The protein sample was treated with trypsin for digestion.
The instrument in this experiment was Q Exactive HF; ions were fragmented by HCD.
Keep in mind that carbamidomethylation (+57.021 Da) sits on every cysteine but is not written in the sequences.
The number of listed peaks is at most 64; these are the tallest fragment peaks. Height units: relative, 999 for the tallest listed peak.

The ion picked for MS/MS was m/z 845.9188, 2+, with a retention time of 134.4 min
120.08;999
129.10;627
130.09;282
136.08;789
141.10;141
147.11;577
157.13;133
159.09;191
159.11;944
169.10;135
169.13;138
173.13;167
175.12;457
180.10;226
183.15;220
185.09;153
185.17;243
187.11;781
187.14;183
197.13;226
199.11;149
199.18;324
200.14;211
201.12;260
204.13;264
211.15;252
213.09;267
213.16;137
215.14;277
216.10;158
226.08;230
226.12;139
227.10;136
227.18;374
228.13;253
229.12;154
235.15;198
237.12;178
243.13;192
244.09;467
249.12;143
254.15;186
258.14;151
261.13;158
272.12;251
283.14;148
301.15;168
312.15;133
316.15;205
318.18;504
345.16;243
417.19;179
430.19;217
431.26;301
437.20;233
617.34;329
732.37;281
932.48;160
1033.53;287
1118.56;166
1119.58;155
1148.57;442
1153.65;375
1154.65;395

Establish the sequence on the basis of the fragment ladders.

For the precursor at m/z 845.9188 in charge state 2+, the neutral mass is 1689.823 Da.

With water plus a proton (19.018) as the starting point, the y ladder from the C-terminus reads:
y1 147.11: +128.09 = K
y2 204.13: +57.02 = G
y3 318.18: +114.05 = N
y4 431.26: +113.08 = L/I
y5 617.34: +186.08 = W
y6 732.37: +115.03 = D
y8 932.48: +200.11 = a gap that fits L/I + S, or T + V (order open)
y9 1033.53: +101.05 = T
y10 1148.57: +115.04 = D
Step from the final y ion to the whole peptide (MH+): 542.26 = an unassigned stretch

Reading the b ions from the N-terminus, with a proton (1.007) as the start:
b2 187.11: +186.10 = a gap that fits S + V (order open)
b3 316.15: +129.04 = E
b4 430.19: +114.04 = N

From b 430.19, y 1148.57 and the neutral mass: 113.08 = L/I

Partial sequence: [gap 186.10]ENLDT[gap 200.11]DWLNGK. L is written for L/I.

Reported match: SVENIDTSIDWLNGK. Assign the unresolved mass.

186.10 Da is SV, whose residues add up to 186.100.
200.11 Da is SI, whose residues add up to 200.116.
Whole peptide: calculated 1689.821 Da, measured 1689.823.

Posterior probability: 99%
Peak assignments: 129.10 [y1-H2O], 130.09 [y1-NH3], 147.11 [y1], 159.09 [imm W], 159.11 [a2], 169.10 [b2-H2O], 187.11 [b2], 204.13 [y2], 301.15 [y3-NH3], 316.15 [b3], 318.18 [y3], 430.19 [b4], 431.26 [y4], 617.34 [y5], 732.37 [y6], 932.48 [y8], 1033.53 [y9], 1148.57 [y10]